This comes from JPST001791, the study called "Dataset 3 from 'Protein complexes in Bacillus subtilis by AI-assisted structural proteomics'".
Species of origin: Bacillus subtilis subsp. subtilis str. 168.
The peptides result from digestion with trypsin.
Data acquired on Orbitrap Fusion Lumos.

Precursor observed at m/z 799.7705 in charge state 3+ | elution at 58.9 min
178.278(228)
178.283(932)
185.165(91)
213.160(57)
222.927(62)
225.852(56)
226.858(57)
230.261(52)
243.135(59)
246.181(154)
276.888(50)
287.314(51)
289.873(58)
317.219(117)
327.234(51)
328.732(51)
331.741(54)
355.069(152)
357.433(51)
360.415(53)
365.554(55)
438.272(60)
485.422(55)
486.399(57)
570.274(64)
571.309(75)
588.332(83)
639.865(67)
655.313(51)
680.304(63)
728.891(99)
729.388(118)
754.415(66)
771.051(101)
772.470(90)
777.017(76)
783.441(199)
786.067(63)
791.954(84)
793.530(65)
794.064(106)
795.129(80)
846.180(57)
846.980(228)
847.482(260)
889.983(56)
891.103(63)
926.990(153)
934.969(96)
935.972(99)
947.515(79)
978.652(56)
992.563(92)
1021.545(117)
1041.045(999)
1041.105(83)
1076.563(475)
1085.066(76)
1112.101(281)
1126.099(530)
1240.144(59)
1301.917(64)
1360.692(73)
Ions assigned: 185.165 is a2, 213.160 is b2, 246.181 is y2, 317.219 is y3, 728.891 is b12²⁺, 729.388 is b12²⁺ M+1, 783.441 is y14-NH3²⁺, 791.954 is y14²⁺, 926.990 is b16²⁺, 1041.045 is b18²⁺, 1076.563 is b19²⁺, 1126.099 is b20²⁺
ID: LVGEMREPFLQRPLGELDAVK [good]
Modified residues: none | Formula: C107H177N29O31S | Mass error: +0.4 ppm | Intensity explained: 37% | Cleavages seen: 7 of 20 | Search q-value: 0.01 | Source protein: Iron-sulfur cluster carrier protein (salA, P50863) | Protein positions: 10-30 | Species: Bacillus subtilis | Observed mass: 2396.290 Da